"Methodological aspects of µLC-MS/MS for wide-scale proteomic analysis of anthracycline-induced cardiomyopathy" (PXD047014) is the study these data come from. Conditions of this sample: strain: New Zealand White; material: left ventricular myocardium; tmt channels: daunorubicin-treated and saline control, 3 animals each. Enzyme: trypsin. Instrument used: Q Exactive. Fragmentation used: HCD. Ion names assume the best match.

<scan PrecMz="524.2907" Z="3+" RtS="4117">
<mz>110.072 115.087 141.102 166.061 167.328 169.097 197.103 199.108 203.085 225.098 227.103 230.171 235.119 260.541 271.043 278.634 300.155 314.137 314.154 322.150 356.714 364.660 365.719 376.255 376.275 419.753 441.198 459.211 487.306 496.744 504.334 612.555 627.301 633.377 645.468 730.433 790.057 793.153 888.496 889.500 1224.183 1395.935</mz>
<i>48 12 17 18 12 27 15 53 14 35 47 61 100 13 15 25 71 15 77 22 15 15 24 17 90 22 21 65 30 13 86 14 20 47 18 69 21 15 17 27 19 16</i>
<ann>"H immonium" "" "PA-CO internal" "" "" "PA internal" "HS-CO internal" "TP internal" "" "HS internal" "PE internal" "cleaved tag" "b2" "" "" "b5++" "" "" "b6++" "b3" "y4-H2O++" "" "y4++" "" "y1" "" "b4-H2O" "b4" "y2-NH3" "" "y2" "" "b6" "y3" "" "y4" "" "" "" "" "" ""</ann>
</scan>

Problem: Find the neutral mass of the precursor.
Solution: 1569.850 Da [(m/z − 1.00728) × 3].

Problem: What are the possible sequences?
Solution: PHSHPALTPEQK(tmt)
Est. probability: 0.99

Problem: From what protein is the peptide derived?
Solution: Fructose-bisphosphate aldolase A (ALDOA, P00883), residues 2 to 13.